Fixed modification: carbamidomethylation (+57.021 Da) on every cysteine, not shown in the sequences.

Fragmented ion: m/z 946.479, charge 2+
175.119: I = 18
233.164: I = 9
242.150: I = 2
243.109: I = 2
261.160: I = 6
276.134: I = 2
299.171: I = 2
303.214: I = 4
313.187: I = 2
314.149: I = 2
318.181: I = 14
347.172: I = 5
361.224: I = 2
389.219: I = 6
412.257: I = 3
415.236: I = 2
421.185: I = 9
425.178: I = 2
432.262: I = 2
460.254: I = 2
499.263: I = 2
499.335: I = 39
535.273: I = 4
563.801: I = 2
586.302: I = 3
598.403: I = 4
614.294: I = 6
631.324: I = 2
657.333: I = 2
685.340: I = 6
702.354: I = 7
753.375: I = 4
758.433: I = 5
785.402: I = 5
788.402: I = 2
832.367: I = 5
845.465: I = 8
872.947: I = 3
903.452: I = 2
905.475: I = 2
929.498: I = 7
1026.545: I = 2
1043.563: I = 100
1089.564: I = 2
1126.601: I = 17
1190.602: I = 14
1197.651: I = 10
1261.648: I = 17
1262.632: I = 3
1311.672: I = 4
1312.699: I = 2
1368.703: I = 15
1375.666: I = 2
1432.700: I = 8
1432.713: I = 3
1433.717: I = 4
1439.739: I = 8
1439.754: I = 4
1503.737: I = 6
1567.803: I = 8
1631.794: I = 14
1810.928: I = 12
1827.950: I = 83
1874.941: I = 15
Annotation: 175.119 [y1]; 303.214 [y2]; 499.335 [y4]; 598.403 [y5]; 758.433 [y6]; 845.465 [y7]; 1043.563 [y9]; 1190.602 [y10]; 1261.648 [y11]; 1432.700 [y13]; 1503.737 [y14]; 1631.794 [y16]; 872.947 [y17²⁺]; 261.160 [b2]; 318.181 [b3]; 389.219 [b4]; 460.254 [b5]; 631.324 [b7]; 702.354 [b8]; 1026.545 [y9-NH3]; 1126.601 [y10-CH4SO]; 1368.703 [y13-CH4SO]; 1439.739 [y14-CH4SO]; 1567.803 [y16-CH4SO]; 499.263 [b6-H2O]; 614.294 [b7-NH3]; 832.367 [b9-NH3]; 233.164 [a2]; 361.224 [a4]; 432.262 [a5]; 242.150 [internal LGA]; 243.109 [internal AGN]; 313.187 [internal LGAA]
Peptide matches: {"FLGAAGNAM(+15.99)PTSCVPVKR": "99%"}
Molecular formula: C81H134N24O24S2; Monoisotopic mass: 1890.9444 Da; Matched intensity: 64%; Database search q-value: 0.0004; Precursor neutral mass: 1890.943 Da; Stretches of unproven order: G6-N7, P10-T11, P15-V16

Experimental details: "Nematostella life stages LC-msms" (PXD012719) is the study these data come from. The sample under study is from Nematostella vectensis. Proteins were proteolysed with trypsin. Instrument | Q Exactive. Processing: isotope clusters collapsed and converted to charge 1; other peaks left as measured.